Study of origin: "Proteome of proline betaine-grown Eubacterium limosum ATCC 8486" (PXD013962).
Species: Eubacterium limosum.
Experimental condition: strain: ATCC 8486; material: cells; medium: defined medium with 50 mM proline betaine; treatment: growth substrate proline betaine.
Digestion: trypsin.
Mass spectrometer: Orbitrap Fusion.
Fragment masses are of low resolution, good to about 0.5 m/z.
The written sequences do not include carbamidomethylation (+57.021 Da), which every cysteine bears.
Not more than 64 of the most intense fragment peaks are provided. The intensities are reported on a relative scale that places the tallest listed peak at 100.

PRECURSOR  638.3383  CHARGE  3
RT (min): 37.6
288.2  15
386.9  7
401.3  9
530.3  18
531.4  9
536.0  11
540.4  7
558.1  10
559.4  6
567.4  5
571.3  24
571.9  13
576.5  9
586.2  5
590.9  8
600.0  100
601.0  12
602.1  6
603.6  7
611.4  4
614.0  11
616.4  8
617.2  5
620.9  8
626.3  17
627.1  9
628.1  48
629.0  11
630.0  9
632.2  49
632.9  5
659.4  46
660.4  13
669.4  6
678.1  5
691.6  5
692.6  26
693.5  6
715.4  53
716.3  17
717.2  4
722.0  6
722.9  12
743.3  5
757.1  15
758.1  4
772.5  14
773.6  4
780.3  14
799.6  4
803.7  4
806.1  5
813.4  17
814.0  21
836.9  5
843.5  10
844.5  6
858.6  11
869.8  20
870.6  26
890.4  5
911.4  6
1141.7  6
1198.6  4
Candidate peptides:
1. KDPFAGVPEEAIEEILR, secure, 99%
Modifications: none
Matched intensity: 64%
Peak identities: y10(2+) = 600.0, b7 = 715.4, precursor-H2O(3+) = 632.2, b12(2+) = 628.1, y5 = 659.4, b13(2+) = 692.6, b11(2+) = 571.3, b16(2+) = 869.8, y4 = 530.3, b7+i = 716.3, b15(2+) = 813.4, b14(2+) = 757.1, y2 = 288.2, y6 = 772.5, y5+i = 660.4, b10(2+) = 536.0, y7 = 843.5, y3 = 401.3, b6 = 616.4, y10-H2O(2+) = 590.9, y6(2+) = 386.9, y7+i = 844.5, b11 = 1141.7, y12(2+) = 678.1, y10 = 1198.6, y6+i = 773.6